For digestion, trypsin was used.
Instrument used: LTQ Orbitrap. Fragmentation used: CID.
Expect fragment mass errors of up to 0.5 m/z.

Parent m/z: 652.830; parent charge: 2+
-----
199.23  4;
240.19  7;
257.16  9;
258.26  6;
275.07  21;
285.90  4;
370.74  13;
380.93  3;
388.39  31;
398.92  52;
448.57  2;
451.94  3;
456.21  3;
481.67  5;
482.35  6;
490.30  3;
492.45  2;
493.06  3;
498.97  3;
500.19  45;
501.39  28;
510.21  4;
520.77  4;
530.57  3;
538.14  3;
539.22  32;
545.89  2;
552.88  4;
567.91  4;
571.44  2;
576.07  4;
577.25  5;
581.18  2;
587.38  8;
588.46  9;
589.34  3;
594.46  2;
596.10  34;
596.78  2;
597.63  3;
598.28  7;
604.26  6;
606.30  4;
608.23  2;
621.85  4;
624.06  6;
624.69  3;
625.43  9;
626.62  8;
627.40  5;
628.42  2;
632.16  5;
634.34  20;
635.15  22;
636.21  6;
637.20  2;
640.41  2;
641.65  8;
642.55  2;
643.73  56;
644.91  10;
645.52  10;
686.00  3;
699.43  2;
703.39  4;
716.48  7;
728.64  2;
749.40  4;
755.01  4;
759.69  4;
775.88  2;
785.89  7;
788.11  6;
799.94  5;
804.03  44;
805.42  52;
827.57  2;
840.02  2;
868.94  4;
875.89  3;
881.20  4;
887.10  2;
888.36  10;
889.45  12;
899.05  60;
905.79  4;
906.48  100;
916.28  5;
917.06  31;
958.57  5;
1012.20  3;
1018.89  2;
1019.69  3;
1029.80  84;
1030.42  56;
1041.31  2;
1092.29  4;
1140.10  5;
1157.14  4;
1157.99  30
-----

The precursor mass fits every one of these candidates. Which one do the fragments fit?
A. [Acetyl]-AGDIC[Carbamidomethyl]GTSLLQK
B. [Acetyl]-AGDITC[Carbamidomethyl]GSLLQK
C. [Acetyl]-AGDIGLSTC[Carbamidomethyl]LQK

Choose B, [Acetyl]-AGDITC[Carbamidomethyl]GSLLQK. Series b and y, matched ions: 14 for A, 17 for B and 12 for C.

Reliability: high, 99%
Annotation: 906.48 (y8), 643.73 (prec-H2O(2+)), 1030.42 (b10), 805.42 (y7), 398.92 (b4), 500.19 (b5), 804.03 (b8), 596.10 (y11(2+)), 388.39 (y3), 275.07 (y2), 889.45 (y8-NH3 or a9), 645.52 (y6), 888.36 (y8-H2O), 588.46 (y5), 257.16 (y2-H2O), 587.38 (y11-H2O(2+)), 589.34 (y5 13C)